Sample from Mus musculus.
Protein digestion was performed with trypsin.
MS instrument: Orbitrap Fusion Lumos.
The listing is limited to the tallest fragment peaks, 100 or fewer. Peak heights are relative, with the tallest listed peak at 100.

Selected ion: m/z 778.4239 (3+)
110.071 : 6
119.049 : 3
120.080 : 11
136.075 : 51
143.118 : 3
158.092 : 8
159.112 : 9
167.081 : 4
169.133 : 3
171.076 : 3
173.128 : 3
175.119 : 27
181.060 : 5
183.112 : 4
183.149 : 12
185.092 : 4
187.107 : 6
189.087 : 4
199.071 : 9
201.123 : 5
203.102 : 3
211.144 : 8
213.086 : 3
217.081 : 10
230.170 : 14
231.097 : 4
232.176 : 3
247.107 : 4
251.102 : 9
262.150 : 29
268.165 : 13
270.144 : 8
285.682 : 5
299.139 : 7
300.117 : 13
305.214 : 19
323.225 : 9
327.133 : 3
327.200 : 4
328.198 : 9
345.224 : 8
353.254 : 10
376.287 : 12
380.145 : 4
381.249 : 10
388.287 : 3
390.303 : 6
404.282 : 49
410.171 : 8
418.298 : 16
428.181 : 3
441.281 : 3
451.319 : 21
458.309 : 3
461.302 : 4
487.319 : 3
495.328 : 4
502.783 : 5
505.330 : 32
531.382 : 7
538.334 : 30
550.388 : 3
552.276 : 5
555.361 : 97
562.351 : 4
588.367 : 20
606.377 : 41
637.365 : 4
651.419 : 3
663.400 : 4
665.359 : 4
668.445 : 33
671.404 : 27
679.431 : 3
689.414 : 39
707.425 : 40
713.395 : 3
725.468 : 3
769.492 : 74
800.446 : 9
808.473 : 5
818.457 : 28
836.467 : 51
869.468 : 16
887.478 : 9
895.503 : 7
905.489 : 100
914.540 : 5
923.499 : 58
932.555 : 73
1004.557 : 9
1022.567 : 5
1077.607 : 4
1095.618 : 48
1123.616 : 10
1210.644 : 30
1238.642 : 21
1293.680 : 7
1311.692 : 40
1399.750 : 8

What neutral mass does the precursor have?
First m/z − 1.00728, then × 3: 2332.250 Da.

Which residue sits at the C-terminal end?
Arginine (R)

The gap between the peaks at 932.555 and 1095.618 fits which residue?
Observed difference: 163.063. Matching residue: tyrosine (Y). Residue mass: 163.063.

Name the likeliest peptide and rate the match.
(tmtpro)-VTTTESVTDYYTLPIGIR
Confidence: almost certain, 99%

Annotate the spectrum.
- 136.075: imm(Y)
- 158.092: y1-NH3
- 159.112: internal SV-CO
- 173.128: internal VT-CO
- 175.119: y1
- 183.112: internal VT-H2O
- 183.149: internal LP-CO
- 185.092: internal TT-H2O
- 187.107: internal SV
- 189.087: internal ES-CO
- 199.071: internal ES-H2O
- 201.123: internal VT
- 203.102: internal TT
- 211.144: internal LP
- 213.086: internal TE-H2O
- 217.081: internal ES
- 231.097: internal TE
- 268.165: internal PIG
- 299.139: internal YY-CO
- 305.214: tag ion
- 327.133: internal YY
- 328.198: y3-NH3
- 345.224: y3
- 376.287: a1
- 380.145: internal TDY
- 381.249: internal LPIG
- 404.282: b1
- 410.171: internal YYT-H2O
- 428.181: internal YYT
- 441.281: y4-NH3
- 458.309: y4
- 487.319: b2-H2O
- 505.330: b2
- 538.334: y5-NH3
- 555.361: y5
- 588.367: b3-H2O
- 606.377: b3
- 651.419: y6-NH3
- 668.445: y6
- 679.431: a4
- 689.414: b4-H2O
- 707.425: b4
- 769.492: y7
- 808.473: a5
- 818.457: b5-H2O
- 836.467: b5
- 895.503: a6
- 905.489: b6-H2O
- 914.540: y8-H2O
- 923.499: b6
- 932.555: y8
- 1004.557: b7-H2O
- 1022.567: b7
- 1077.607: y9-H2O
- 1095.618: y9
- 1123.616: b8
- 1210.644: y10
- 1238.642: b9
- 1293.680: y11-H2O
- 1311.692: y11

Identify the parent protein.
Beta-glucuronidase (Gusb, P12265), residues 306 to 323.

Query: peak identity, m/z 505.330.
The peak at m/z 505.330 is b2: the first 2 residues (VT), charge 1+.